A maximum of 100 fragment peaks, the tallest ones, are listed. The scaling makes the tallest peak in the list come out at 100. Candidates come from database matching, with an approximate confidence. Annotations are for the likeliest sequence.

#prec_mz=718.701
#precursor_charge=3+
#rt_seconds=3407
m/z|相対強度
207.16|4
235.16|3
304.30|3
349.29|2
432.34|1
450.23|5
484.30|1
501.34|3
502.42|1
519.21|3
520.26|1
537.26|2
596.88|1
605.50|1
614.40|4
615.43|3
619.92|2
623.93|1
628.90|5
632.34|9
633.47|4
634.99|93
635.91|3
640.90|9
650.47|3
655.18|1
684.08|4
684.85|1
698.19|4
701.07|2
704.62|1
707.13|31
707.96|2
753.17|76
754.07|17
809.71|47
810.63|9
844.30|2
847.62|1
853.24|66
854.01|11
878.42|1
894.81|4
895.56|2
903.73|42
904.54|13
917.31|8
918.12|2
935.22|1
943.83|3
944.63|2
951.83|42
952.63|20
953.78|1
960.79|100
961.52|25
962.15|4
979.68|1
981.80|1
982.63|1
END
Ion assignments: {"304.30": "y2", "753.17": "y13²⁺", "809.71": "y14²⁺", "853.24": "y15²⁺", "903.73": "y16²⁺", "960.79": "y17²⁺", "640.90": "y17³⁺", "235.16": "b2", "349.29": "b3", "450.23": "b4", "650.47": "b6", "961.52": "y8-H2O", "519.21": "b5-H2O", "632.34": "b6-H2O", "207.16": "a2", "520.26": "b5-H2O+i", "633.47": "b6-H2O+i"}
ID: SFNTSLPVVMVTGYPKEER - 0.99
Mods: none
Formula: C96H152N24O30S
Theoretical neutral mass: 2153.0827 Da
Intensity explained: 56%
Backbone bonds with an ion: 6 of 18
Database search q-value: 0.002
Measured neutral mass: 2153.081 Da

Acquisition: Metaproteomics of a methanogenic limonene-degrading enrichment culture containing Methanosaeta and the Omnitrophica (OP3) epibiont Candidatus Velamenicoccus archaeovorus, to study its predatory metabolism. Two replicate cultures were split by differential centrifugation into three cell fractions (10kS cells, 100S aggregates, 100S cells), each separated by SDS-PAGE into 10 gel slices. The proteins had been digested by trypsin. How were the spectra acquired? On LTQ Orbitrap Velos, using CID. Expect fragment mass errors of up to 0.5 m/z.